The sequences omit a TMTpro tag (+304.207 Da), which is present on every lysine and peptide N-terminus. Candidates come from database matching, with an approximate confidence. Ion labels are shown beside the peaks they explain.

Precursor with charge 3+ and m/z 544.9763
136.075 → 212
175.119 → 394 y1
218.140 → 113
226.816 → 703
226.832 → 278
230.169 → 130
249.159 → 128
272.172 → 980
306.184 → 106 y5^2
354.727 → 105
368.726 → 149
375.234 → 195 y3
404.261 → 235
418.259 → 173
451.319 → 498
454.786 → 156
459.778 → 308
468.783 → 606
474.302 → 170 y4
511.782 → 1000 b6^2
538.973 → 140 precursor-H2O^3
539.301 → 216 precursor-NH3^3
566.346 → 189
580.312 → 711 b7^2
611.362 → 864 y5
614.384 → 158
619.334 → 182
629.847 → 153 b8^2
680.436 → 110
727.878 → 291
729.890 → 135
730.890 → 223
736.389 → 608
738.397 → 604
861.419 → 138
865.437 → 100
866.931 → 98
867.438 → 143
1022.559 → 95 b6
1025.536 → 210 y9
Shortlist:
- FRGELDHVLSR (firm, 99%)
Modifications: only the fixed ones
Mass error: +0.1 ppm
Intensity explained: 35%
Bonds covered: 5 of 10
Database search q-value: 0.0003
Organism: Bdellovibrio bacteriovorus
Observed mass: 1631.907 Da
Residues whose order the peaks leave open: F1-R2, G3-D6, L9-S10

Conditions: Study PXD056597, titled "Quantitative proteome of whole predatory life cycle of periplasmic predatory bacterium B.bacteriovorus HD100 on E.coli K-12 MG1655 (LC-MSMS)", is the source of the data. The specimen is from Bdellovibrio bacteriovorus HD100. Sample conditions: strain: HD100 and K-12 MG1655; material: cell pellet; genotype: wild type; medium: Ca/HEPES buffer. Digestion was done with trypsin. MS/MS acquired on Orbitrap Fusion Lumos.